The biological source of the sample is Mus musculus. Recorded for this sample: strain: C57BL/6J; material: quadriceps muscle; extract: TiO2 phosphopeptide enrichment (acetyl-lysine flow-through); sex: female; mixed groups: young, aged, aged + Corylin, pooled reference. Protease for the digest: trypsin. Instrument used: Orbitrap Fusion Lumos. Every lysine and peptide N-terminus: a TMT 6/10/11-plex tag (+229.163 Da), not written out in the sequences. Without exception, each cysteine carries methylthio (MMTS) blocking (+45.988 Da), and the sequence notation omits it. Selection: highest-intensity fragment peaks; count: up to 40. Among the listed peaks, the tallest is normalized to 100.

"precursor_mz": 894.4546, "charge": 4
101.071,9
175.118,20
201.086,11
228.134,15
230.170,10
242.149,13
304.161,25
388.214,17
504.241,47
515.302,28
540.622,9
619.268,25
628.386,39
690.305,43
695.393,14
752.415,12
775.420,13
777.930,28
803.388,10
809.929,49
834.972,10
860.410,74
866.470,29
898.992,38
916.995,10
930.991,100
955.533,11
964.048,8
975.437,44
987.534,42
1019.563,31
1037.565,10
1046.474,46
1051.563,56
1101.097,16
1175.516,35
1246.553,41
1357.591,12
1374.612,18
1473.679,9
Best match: MVALMQEKNDLQ(deam)LQVQAEADGLADAEER
Probability correct: 0.95
Chemical formula: C145[13C]8H254N38[15N]2O53S2
Precursor mass error: -4.7 ppm
Bond coverage: 14 of 27
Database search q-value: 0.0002
Fragment annotation:
  101.07 Imm-Q
  175.12 y1+
  201.09 int AE
  228.13 int QV
  230.17 intact tag
  242.15 int LQ
  304.16 y2+
  504.24 y4+
  619.27 y5+
  690.31 y6+
  803.39 y7+
  860.41 y8+
  975.44 y9+
  987.53 b13++
  1046.47 y10+
  1051.56 b14++
  1101.10 b15++
  1175.52 y11+
  1246.55 y12+
  1357.59 y13-NH3+
  1374.61 y13+
  1473.68 y14+